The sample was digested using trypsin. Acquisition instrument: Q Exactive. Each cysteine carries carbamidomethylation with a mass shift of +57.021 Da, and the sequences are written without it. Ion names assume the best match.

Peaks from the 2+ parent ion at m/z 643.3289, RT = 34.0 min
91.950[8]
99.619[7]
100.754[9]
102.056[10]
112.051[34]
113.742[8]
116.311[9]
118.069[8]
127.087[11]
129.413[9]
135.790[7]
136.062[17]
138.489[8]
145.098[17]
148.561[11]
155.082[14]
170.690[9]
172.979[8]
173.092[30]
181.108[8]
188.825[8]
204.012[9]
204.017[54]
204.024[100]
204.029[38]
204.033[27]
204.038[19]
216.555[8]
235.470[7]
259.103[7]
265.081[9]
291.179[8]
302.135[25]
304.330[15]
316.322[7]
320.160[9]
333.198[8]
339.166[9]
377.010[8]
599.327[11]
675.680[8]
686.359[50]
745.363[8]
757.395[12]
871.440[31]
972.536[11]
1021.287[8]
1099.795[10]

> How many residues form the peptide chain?
It has 13 residues.

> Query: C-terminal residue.
R (arginine).

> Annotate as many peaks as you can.
y6 599.327, y7 686.359, y8 757.395, y9 871.440, b2 173.092, b3 302.135, b2-H2O 155.082, a2 145.098, imm(E) 102.056

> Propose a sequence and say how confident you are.
TAELNASAAPNAR - 99%

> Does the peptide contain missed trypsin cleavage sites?
No site was missed.

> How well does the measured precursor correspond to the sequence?
Theoretical m/z = 643.3284, thus error = +0.8 ppm.

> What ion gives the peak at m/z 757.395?
Ion: y8. m/z: 757.395. Corresponds to the last 8 residues (ASAAPNAR), charge 1+.

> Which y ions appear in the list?
y6, y7, y8 and y9.